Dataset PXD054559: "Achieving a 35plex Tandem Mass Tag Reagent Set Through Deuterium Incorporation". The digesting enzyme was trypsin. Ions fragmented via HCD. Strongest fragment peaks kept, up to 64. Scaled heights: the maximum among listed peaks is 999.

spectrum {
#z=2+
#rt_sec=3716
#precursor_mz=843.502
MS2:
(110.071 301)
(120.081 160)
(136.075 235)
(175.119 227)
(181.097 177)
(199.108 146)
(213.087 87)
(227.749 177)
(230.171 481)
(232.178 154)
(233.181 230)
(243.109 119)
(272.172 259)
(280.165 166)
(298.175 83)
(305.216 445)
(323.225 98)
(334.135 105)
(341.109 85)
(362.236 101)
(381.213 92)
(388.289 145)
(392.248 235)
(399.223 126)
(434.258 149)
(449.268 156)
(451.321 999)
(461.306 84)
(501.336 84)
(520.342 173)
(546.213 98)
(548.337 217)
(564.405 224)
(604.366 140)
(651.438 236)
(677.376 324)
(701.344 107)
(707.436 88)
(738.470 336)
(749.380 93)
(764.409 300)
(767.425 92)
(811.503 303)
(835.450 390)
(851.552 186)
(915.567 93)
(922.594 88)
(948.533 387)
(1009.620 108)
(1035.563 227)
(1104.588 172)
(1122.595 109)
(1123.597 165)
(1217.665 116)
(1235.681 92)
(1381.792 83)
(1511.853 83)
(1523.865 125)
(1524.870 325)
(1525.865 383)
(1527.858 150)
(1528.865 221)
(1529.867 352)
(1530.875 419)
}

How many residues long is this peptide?
A total of 11 residues.

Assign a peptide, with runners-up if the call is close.
#1 (+304.21)-SGVESALSSLK(+304.21), probability 0.99

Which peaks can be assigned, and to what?
305.216 → tag ion
392.248 → b1
449.268 → b2
451.321 → y1
520.342 → a3
548.337 → b3
564.405 → y2
651.438 → y3
677.376 → b4
738.470 → y4
764.409 → b5
835.450 → b6
851.552 → y5
922.594 → y6
948.533 → b7
1009.620 → y7
1035.563 → b8
1104.588 → b9-H2O
1122.595 → b9
1217.665 → b10-H2O
1235.681 → b10